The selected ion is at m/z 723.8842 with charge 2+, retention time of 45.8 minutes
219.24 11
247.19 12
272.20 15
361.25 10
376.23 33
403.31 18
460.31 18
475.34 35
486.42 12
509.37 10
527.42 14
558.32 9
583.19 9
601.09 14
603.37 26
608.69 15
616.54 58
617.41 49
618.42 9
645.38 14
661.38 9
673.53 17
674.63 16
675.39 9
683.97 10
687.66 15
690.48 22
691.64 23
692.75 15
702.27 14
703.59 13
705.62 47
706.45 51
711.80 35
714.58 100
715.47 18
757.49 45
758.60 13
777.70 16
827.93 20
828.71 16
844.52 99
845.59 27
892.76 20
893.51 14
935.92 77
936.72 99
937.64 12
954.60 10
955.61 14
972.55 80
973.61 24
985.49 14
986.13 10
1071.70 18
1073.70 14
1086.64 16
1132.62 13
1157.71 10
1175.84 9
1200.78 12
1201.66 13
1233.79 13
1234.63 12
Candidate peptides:
  FVEVQSPTVVGER - near certain
Chemical formula: C64H103N17O21
Mass error: +1.7 ppm
Share of listed intensity explained: 41%
Backbone bonds with an ion: 7 of 12
Precursor neutral mass: 1445.754 Da
Assignments:
| m/z | ion |
|---|---|
| 219.24 | a2 |
| 247.19 | b2 |
| 361.25 | y3 |
| 376.23 | b3 |
| 460.31 | y4 |
| 475.34 | b4 |
| 601.09 | y11^2 |
| 603.37 | b5 |
| 690.48 | b6 |
| 714.58 | parent-H2O^2 |
| 757.49 | y7 |
| 758.60 | y7 13C |
| 844.52 | y8 |
| 845.59 | y8 13C |
| 954.60 | y9-H2O |
| 972.55 | y9 |
| 973.61 | y9 13C |
| 1071.70 | y10 |
| 1086.64 | b10 |
| 1200.78 | y11 |

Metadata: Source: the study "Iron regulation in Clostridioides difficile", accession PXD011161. Sample organism: Clostridioides difficile 050-P50-2011. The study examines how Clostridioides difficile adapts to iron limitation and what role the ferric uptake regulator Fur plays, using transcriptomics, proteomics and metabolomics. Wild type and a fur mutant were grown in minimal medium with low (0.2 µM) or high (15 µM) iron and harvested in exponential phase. Cells lysed by sonication in urea/thiourea/CHAPS buffer, acetone precipitation, SDS-PAGE with lanes cut into 10 slices, in-gel trypsin digestion; nanoLC (self-packed C18, 80 min acetic acid/acetonitrile gradient) on an Orbitrap Elite. Proteins were digested with trypsin. The mass spectrometer used was LTQ Orbitrap Elite, with CID as the fragmentation method. Expect fragment mass errors of up to 0.5 m/z.